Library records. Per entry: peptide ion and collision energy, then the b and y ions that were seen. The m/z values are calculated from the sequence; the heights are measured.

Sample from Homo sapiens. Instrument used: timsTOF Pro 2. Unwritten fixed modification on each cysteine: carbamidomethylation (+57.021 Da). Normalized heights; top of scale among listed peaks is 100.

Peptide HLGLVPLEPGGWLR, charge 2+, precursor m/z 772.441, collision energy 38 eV
251.150(65.4) <b2+>
308.172(27.9) <b3+>
421.256(47.8) <b4+>
520.324(82.4) <b5+>
588.325(30.9) <y5+>
685.378(47.1) <y6+>
730.461(41.2) <b7+>
814.421(9.6) <y7+>
859.504(27.9) <b8+>
1013.578(49.3) <b10+>
1024.557(100.0) <y9+>
1123.626(79.4) <y10+>
1236.710(30.2) <y11+>
1293.731(41.9) <y12+>

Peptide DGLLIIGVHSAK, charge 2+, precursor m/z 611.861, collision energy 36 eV
286.140(64.6) <b3+>
399.224(97.5) <b4+>
442.241(73.4) <y4+>
512.308(59.5) <b5+>
541.309(62.0) <y5+>
598.331(97.5) <y6+>
711.415(50.6) <y7+>
824.499(65.8) <y8+>
937.583(100.0) <y9+>

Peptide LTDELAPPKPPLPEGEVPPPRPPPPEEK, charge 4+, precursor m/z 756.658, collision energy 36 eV
459.209(54.4) <b4+>
572.293(50.0) <b5+>
572.311(53.5) <y10++>
599.304(76.3) <y5+>
620.838(79.0) <y11++>
643.330(71.0) <b6+>
670.372(58.8) <y12++>
740.383(29.0) <b7+>
763.404(70.2) <y14++>
793.409(86.0) <y7+>
827.925(100.0) <y15++>
842.943(58.8) <b16++>
876.452(64.0) <y16++>
949.510(53.5) <y8+>
965.530(58.8) <b9+>
1030.047(7.9) <y19++>
1046.563(21.9) <y9+>
1142.620(56.2) <y21++>
1143.616(32.4) <y10+>
1226.665(47.4) <y23++>
1240.668(49.1) <y11+>
1272.720(35.1) <b12+>

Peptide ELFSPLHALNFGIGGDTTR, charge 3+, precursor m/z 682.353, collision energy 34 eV
243.134(7.5) <b2+>
276.167(4.9) <y2+>
360.188(11.0) <y7++>
377.214(11.7) <y3+>
388.698(7.6) <y8++>
390.202(7.8) <b3+>
448.237(8.2) <b8++>
462.233(11.5) <y9++>
477.234(5.5) <b4+>
492.241(6.2) <y4+>
549.263(22.5) <y5+>
606.284(100.0) <y6+>
635.335(1.1) <b11++>
663.846(5.7) <b12++>
679.844(15.8) <y13++>
687.371(6.8) <b6+>
719.368(25.7) <y7+>
720.388(6.2) <b13++>
736.386(11.0) <y14++>
776.390(33.7) <y8+>
777.409(10.3) <b15++>
784.913(22.5) <y15++>
824.430(5.3) <b7+>
828.429(23.1) <y16++>
895.467(6.7) <b8+>
901.963(27.4) <y17++>
923.458(18.3) <y9+>
958.505(10.4) <y18++>
1008.551(7.9) <b9+>
1037.501(5.4) <y10+>
1122.594(7.9) <b10+>
1150.585(10.4) <y11+>
1221.622(10.0) <y12+>
1269.663(7.3) <b11+>
1326.684(4.3) <b12+>
1358.681(1.5) <y13+>
1553.811(3.1) <b15+>

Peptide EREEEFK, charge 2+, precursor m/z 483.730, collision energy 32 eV
286.151(46.9) <b2+>
294.181(19.7) <y2+>
415.194(68.7) <b3+>
544.236(48.3) <b4+>
673.279(100.0) <b5+>
820.347(13.6) <b6+>

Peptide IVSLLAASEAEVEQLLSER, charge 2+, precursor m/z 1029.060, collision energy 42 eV
300.192(13.3) <b3+>
391.194(100.0) <y3+>
413.276(46.7) <b4+>
504.278(66.7) <y4+>
526.360(53.3) <b5+>
597.397(68.0) <b6+>
668.434(68.0) <b7+>
745.420(74.7) <y6+>
755.466(50.7) <b8+>
874.463(32.0) <y7+>
884.509(53.3) <b9+>
1084.589(65.3) <b11+>
1102.574(45.3) <y9+>
1173.611(53.3) <y10+>
1302.654(62.6) <y11+>
1389.686(36.0) <y12+>
1460.723(53.3) <y13+>
1531.760(62.6) <y14+>
1553.842(44.0) <b15+>
1644.844(36.0) <y15+>
1666.926(96.0) <b16+>

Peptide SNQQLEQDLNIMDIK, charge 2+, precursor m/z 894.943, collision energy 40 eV
260.197(82.7) <y2+>
330.141(92.7) <b3+>
458.199(77.3) <b4+>
506.264(100.0) <y4+>
571.283(40.9) <b5+>
619.348(9.1) <y5+>
700.326(8.2) <b6+>
733.391(45.5) <y6+>
828.385(30.9) <b7+>
846.475(68.2) <y7+>
943.412(8.2) <b8+>
961.502(30.9) <y8+>
1056.496(23.6) <b9+>
1089.561(52.7) <y9+>
1170.539(33.6) <b10+>
1218.604(30.0) <y10+>
1283.623(38.2) <b11+>
1331.688(60.0) <y11+>
1459.746(23.6) <y12+>

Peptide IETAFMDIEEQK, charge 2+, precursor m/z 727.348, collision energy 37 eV
243.134(78.1) <b2+>
344.182(74.0) <b3+>
415.219(82.2) <b4+>
693.328(100.0) <b6+>
761.368(74.0) <y6+>
892.408(12.3) <y7+>
1039.476(30.1) <y8+>
1110.514(46.6) <y9+>
1340.604(41.1) <y11+>

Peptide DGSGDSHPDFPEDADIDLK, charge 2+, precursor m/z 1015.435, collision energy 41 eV
260.197(70.7) <y2+>
375.224(43.1) <y3+>
488.308(31.0) <y4+>
656.227(56.9) <b7+>
674.372(33.6) <y6+>
753.280(69.8) <b8+>
789.399(7.8) <y7+>
1015.375(8.6) <b10+>
1015.494(100.0) <y9+>
1162.563(27.6) <y10+>
1241.471(49.1) <b12+>
1277.590(9.5) <y11+>
1374.642(37.9) <y12+>